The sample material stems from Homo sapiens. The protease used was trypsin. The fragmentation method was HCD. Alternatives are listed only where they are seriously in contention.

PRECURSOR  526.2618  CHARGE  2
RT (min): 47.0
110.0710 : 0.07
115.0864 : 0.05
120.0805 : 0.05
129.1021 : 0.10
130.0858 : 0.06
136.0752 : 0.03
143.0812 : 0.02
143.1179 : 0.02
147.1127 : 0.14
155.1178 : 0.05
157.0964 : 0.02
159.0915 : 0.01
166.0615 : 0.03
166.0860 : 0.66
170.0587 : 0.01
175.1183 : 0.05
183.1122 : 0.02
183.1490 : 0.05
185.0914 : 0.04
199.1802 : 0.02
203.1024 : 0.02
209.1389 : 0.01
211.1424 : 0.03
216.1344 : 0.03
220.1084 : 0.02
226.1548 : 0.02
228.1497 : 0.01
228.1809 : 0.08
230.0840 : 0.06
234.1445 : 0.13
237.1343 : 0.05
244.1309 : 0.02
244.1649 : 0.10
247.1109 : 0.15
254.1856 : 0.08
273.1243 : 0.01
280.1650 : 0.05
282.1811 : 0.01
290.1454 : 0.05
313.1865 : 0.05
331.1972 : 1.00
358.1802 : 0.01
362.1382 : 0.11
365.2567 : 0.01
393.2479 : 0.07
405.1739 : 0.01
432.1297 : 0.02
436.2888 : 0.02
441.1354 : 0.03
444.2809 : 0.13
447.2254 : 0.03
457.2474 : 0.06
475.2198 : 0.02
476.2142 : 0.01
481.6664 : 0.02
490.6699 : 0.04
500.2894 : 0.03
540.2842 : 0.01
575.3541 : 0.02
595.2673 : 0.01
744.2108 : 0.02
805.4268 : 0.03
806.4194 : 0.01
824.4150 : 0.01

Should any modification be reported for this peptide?
Yes: oxidation on M2 and trioxidation on C5.

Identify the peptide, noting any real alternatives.
VM[+15.9949]PIC[+47.9847]LPSK - strong, 90%

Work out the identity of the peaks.
147.1127 (y1), 234.1445 (y2), 331.1972 (y3), 444.2809 (y4), 247.1109 (b2), 457.2474 (b4), 129.1021 (y1-H2O), 130.0858 (y1-NH3), 216.1344 (y2-H2O), 313.1865 (y3-H2O), 183.1122 (b2-CH4SO), 280.1650 (b3-CH4SO), 393.2479 (b4-CH4SO), 157.0964 (int. PS-CO), 183.1490 (int. PI-CO), 185.0914 (int. PS), 211.1424 (int. PI), 358.1802 (int. M[+15.9949]PI), 362.1382 (int. PIC[+47.9847]), 475.2198 (int. PIC[+47.9847]L)

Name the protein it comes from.
Haptoglobin (HP, P00738), residues 262 to 270; it is shared, with other genes numbering 1.

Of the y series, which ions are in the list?
y1, y2, y3 and y4.

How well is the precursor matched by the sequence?
Calculation gives m/z 526.2618, hence an error of +0.1 ppm.